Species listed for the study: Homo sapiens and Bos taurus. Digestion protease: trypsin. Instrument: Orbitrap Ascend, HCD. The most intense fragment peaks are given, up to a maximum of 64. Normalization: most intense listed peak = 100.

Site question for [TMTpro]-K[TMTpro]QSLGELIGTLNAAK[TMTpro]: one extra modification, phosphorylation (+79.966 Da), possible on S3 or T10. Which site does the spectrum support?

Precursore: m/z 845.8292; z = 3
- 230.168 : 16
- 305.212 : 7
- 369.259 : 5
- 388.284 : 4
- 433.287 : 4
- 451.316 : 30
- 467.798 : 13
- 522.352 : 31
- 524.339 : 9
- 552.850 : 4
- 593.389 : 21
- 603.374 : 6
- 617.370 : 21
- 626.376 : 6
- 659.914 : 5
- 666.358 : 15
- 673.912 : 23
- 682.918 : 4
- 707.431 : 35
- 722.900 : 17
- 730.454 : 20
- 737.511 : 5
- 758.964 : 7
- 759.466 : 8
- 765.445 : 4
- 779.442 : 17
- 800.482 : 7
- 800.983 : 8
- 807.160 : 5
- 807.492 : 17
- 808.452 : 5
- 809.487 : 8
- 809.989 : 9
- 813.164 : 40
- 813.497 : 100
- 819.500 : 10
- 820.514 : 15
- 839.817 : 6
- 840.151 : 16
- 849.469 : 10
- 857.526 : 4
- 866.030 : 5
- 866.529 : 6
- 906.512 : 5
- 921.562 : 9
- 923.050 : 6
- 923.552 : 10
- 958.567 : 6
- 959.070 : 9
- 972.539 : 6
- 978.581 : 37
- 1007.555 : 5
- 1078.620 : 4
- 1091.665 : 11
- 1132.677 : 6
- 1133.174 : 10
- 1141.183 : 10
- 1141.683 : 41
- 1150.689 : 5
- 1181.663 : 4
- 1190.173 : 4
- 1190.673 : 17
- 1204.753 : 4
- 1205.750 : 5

Result: site S3, [TMTpro]-K[TMTpro]QS[Phospho]LGELIGTLNAAK[TMTpro]. The ion evidence from b7++ at 722.900, b8++ at 779.442 and y7 at 978.581 matches a modified S3 and not a modification on T10.

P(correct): 0.99
Identified fragments:
813.497 prec-H3PO4+++ isotope
813.164 prec-H3PO4+++
978.581 y7
707.431 y4
522.352 y2
451.316 y1
673.912 b7-H3PO4++
593.389 y3
617.370 b6-H3PO4++
730.454 b8-H3PO4++
779.442 b8++
722.900 b7++
840.151 prec-NH3+++
820.514 y5
666.358 b6++
467.798 b3-H3PO4++
1091.665 y8
849.469 b10-H2O++
923.552 b12-H3PO4++ isotope
809.989 b10-H3PO4++ isotope
921.562 y6
524.339 b4-H3PO4++
959.070 b13-H3PO4++ isotope
809.487 b10-H3PO4++
759.466 b9-H3PO4++ isotope
305.212 whole tag
758.964 b9-H3PO4++
958.567 b13-H3PO4++
839.817 prec-H2O+++
866.529 b11-H3PO4++ isotope
923.050 b12-H3PO4++
369.259 b1++
737.511 b1
866.030 b11-H3PO4++
1007.555 b13++
1205.750 y9 isotope
906.512 b11-NH3++
1204.753 y9
552.850 b5-H3PO4++
433.287 b2++